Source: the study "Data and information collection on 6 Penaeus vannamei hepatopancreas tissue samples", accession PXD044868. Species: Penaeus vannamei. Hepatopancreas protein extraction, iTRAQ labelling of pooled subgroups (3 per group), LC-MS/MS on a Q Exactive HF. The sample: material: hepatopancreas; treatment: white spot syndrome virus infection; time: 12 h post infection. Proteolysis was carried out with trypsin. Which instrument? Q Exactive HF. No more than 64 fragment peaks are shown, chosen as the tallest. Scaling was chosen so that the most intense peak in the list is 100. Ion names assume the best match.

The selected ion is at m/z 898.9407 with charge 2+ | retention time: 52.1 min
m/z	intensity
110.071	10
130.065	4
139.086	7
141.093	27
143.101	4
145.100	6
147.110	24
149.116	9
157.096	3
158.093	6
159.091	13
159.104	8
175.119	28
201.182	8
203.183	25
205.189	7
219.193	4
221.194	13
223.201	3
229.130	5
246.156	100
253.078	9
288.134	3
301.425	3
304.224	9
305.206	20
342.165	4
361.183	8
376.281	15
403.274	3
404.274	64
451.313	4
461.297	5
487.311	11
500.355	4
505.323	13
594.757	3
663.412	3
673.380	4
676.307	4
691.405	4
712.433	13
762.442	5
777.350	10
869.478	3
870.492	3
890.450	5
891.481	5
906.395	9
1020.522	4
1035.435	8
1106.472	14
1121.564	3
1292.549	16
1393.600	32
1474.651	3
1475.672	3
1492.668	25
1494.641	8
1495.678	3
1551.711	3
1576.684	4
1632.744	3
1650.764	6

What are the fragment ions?
175.119 y1 +R; 246.156 y2 +A; 361.183 y3 +D; 676.307 y5 +WE; 777.350 y6 +T; 906.395 y7 +E; 1035.435 y8 +E; 1106.472 y9 +A; 1292.549 y10 +W; 1393.600 y11 +T; 404.274 b1 +(+304.21)-V; 505.323 b2 +T; 691.405 b3 +W; 762.442 b4 +A; 891.481 b5 +E; 1020.522 b6 +E; 1121.564 b7 +T; 1551.711 b10 +WED; 158.093 y1-NH3; 229.130 y2-NH3; 487.311 b2-H2O; 376.281 a1; 663.412 a3; 288.134 int TW; 159.091 immonium W

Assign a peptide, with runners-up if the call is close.
(+304.21)-VTWAEETWEDAR
ID confidence: 0.99
Other candidates: -

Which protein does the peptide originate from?
Mutant C-type lectin (CTL, E7BQW2), residues 224 to 235; it is shared, with other genes numbering 2.

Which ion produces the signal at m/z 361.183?
The peak at m/z 361.183 belongs to y3, i.e. the last 3 residues (DAR), charge 1+.